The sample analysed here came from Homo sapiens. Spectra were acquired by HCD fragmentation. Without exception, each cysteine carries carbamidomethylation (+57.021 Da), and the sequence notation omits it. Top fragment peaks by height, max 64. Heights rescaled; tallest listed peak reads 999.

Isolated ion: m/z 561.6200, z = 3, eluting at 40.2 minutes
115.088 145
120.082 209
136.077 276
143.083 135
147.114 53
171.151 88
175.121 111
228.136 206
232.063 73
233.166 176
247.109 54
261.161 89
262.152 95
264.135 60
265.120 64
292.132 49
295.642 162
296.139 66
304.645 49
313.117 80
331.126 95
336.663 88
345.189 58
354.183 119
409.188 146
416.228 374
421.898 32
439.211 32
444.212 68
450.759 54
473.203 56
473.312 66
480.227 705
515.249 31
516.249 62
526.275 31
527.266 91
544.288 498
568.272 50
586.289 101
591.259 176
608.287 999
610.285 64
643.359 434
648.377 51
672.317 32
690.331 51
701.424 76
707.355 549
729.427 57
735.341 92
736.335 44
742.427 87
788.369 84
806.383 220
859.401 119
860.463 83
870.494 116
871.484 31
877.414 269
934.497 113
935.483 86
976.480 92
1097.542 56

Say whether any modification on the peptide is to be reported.
Yes. Present: oxidation on M13.

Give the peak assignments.
y1 at 175.121; y2 at 262.152; y3 at 409.188; y4 at 480.227; y5 at 608.287; y5++ at 304.645; y6 at 707.355; y6++ at 354.183; y10 at 1097.542; b5 at 586.289; b7 at 806.383; b8 at 877.414; b9 at 976.480; y3-CH4SO at 345.189; y4-CH4SO at 416.228; y5-CH4SO at 544.288; y5-NH3 at 591.259; y5-H2O++ at 295.642; y6-CH4SO at 643.359; y6-NH3 at 690.331; y7-CH4SO at 742.427; b7-H2O at 788.369; b8-H2O at 859.401; VQ internal at 228.136; YGA internal at 292.132; immonium Y at 136.077

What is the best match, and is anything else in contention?
  AWSQLYGAVVQAM(+15.99)SR: 99%

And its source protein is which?
Neuroglobin (NGB, Q9NPG2), residues 132 to 146.

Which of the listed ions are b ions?
b5, b7, b8 and b9.